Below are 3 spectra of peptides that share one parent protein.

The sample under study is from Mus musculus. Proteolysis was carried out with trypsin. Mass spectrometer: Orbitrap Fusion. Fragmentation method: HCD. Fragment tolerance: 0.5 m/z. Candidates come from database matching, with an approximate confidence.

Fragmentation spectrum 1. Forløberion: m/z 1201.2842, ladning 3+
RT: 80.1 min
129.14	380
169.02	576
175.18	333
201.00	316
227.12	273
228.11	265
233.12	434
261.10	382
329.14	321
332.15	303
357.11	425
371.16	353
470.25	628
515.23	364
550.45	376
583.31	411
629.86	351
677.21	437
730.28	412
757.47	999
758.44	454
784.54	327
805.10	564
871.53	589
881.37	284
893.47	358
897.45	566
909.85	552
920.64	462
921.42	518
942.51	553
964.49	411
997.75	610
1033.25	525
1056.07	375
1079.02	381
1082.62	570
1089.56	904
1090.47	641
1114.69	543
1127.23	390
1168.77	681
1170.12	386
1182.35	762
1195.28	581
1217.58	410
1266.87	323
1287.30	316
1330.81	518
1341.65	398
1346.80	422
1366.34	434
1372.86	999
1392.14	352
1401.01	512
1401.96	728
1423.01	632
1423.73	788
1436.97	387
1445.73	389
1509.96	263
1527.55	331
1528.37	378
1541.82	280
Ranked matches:
1) GAVEIIFKGHQDVEAAQAEYVEKFANPFPAAVR (prob. 0.99)
What each peak is: 129.14 -> b2, 175.18 -> y1, 357.11 -> b4, 470.25 -> b5, 583.31 -> b6, 757.47 -> y7, 758.44 -> y7 iso1, 805.10 -> y14 2+, 871.53 -> y8, 881.37 -> b24-H2O 3+, 897.45 -> b17 2+, 942.51 -> y9, 997.75 -> b19 2+, 1079.02 -> b20 2+, 1082.62 -> y29 3+, 1089.56 -> y10, 1090.47 -> y10 iso1, 1182.35 -> y32 3+, 1195.28 -> parent-H2O 3+, 1217.58 -> y11, 1330.81 -> b24 2+, 1346.80 -> y12, 1366.34 -> b25 2+, 1372.86 -> y25 2+, 1436.97 -> y26 2+, 1445.73 -> y13, 1509.96 -> y27 2+

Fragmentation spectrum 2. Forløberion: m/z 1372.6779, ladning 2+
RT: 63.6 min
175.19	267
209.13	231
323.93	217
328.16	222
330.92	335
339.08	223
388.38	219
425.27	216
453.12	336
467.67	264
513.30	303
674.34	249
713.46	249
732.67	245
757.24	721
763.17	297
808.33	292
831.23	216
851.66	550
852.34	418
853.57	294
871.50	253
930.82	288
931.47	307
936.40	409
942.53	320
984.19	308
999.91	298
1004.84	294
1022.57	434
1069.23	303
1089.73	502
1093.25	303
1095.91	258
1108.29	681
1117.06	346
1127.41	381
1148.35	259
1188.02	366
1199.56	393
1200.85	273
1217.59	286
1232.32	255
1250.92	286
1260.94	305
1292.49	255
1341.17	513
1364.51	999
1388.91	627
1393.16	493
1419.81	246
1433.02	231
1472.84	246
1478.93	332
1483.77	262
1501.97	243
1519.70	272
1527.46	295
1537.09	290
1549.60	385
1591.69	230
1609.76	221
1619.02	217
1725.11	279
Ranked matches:
1) GHQDVEAAQAEYVEKFANPFPAAVR (prob. 0.99)
What each peak is: 175.19 -> y1, 328.16 -> y3-NH3, 513.30 -> y5, 674.34 -> y12 2+, 757.24 -> y7, 808.33 -> b8, 871.50 -> y8, 936.40 -> b9, 942.53 -> y9, 1004.84 -> y18 2+, 1089.73 -> y10, 1199.56 -> y11-H2O, 1200.85 -> b22 2+ or y11-NH3, 1217.59 -> y11, 1364.51 -> parent-NH3 2+, 1527.46 -> b14

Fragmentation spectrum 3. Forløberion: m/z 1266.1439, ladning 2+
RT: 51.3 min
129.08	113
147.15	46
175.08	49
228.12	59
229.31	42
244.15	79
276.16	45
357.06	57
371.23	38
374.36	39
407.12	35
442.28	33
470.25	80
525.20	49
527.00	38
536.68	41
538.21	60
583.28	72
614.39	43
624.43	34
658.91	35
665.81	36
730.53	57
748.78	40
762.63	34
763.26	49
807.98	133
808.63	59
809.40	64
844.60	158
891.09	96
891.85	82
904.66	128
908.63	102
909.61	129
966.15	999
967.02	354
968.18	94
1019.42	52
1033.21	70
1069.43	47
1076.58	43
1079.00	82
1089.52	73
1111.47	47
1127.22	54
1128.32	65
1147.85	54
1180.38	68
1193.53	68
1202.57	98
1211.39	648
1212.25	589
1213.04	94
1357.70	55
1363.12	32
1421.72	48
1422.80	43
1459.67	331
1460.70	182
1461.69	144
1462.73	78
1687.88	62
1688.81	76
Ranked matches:
1) GAVEIIFKGHQDVEAAQAEYVEK (prob. 0.99)
What each peak is: 129.08 -> b2, 147.15 -> y1, 228.12 -> b3, 276.16 -> y2, 442.28 -> a5, 470.25 -> b5, 538.21 -> y4, 583.28 -> b6, 730.53 -> b7, 966.15 -> y17-H2O 2+, 1079.00 -> b20 2+ or y19-H2O 2+, 1202.57 -> y21 2+

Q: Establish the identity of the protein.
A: Propionyl-CoA carboxylase beta chain, mitochondrial (Pccb, Q99MN9).

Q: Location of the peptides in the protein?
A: GAVEIIFKGHQDVEAAQAEYVEK (469-491), GAVEIIFKGHQDVEAAQAEYVEKFANPFPAAVR (469-501), GHQDVEAAQAEYVEKFANPFPAAVR (477-501).

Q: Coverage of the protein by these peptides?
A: 33 out of 541 residues (6%).